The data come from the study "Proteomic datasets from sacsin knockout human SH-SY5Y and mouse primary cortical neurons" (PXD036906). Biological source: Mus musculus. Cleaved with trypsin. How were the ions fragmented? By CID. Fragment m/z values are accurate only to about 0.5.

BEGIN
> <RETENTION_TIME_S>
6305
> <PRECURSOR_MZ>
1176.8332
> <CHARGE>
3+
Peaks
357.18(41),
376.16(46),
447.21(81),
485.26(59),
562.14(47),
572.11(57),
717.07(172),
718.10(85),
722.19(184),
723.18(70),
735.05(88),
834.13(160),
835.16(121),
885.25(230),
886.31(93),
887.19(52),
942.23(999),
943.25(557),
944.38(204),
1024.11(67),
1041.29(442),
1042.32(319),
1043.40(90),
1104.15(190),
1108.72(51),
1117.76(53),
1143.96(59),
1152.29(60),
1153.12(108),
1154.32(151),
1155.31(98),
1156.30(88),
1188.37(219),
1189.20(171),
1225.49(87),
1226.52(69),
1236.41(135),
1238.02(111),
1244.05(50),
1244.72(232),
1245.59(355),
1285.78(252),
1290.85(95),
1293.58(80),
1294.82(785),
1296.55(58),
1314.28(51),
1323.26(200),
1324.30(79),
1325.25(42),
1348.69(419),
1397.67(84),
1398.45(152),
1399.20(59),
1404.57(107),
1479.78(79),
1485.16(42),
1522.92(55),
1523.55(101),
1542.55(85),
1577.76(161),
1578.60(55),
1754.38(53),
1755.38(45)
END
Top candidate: (ac)-AGWQSYVDNLM(ox)C(cam)DGC(cam)C(cam)QEAAIVGYC(cam)DAK(tmt), 0.99
Mass error: +0.4 ppm
Backbone bonds with an ion: 16 of 27
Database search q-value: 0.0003
Residues whose order the peaks leave open: A1-Q4, N9-M11, C12-E18
What each peak is: {"376.16": "y1", "447.21": "y2", "562.14": "y3", "572.11": "b5", "717.07": "b6-H2O", "722.19": "y4", "723.18": "y4 isotope", "735.05": "b6", "834.13": "b7", "885.25": "y5", "886.31": "y5 isotope", "942.23": "y6", "943.25": "y6 isotope", "1041.29": "y7", "1042.32": "y7 isotope", "1152.29": "b19++", "1154.32": "y8", "1155.31": "y8 isotope", "1188.37": "b20++", "1225.49": "y9", "1226.52": "y9 isotope", "1244.72": "b21++", "1290.85": "y20++", "1296.55": "y10", "1323.26": "b11", "1324.30": "b11 isotope", "1397.67": "y22++", "1522.92": "y24++"}